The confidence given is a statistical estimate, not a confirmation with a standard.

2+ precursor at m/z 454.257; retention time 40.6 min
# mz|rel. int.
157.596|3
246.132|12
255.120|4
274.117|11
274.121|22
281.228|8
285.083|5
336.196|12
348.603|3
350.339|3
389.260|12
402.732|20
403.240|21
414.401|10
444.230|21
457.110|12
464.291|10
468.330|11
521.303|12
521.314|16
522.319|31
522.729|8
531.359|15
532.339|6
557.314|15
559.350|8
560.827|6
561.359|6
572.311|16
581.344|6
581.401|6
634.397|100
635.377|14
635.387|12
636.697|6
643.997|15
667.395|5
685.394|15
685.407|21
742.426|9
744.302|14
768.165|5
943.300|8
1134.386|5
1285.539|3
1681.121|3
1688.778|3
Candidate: SWIGKLFG, probability 99%
Elemental formula: C45H66N10O10
Explained intensity: 37%
Cleavages seen: 5 of 7
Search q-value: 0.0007
Source protein: NADH dehydrogenase [ubiquinone] 1 alpha subcomplex subunit 9, mitochondrial (Ndufa9, Q9DC69)
Residues whose order the peaks leave open: S1-W2, F7-G8
Fragment annotation:
274.12 b2
336.20 y3
389.26 KLF internal
444.23 b4
464.29 y4
521.30 y5
572.31 b5
634.40 y6
667.40 b6-H2O
685.41 b6

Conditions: Organism of origin: Mus musculus. Sample conditions: material: liver; extract: endogenous peptide extract. The spectra come from peptides that were not subjected to protease digestion. Acquired on timsTOF HT.